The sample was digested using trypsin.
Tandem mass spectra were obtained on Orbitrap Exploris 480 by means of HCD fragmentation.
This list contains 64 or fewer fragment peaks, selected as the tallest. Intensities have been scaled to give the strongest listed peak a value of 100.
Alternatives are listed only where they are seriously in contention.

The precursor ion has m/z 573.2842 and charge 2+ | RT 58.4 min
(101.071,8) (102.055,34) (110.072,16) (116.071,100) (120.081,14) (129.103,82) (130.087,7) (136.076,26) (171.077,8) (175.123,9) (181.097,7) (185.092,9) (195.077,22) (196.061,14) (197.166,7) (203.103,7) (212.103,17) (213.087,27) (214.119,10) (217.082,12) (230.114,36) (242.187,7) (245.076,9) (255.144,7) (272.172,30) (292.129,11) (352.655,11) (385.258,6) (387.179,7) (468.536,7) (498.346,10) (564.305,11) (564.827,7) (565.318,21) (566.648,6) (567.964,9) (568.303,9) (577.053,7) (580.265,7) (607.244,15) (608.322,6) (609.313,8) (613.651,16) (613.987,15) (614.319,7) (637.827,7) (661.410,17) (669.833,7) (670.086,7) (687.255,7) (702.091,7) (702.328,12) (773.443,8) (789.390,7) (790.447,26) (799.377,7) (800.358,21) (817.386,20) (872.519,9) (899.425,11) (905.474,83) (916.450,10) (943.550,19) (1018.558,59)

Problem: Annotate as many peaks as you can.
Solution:
immonium Q	101.071
y1	116.071
immonium Y	136.076
y2-H2O	212.103
y2-NH3	213.087
y2	230.114
b2	292.129
b6	607.244
a8	789.390
b8-H2O	799.377
b8-NH3	800.358
b8	817.386
b9-NH3	899.425
b9	916.450

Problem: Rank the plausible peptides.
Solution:
1. YQGNSGPLVNP | very high

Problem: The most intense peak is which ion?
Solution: The m/z 116.071 peak is y1, meaning the last residue (P), charge 1+.

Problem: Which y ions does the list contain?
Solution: y1 and y2.

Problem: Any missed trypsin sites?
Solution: None present.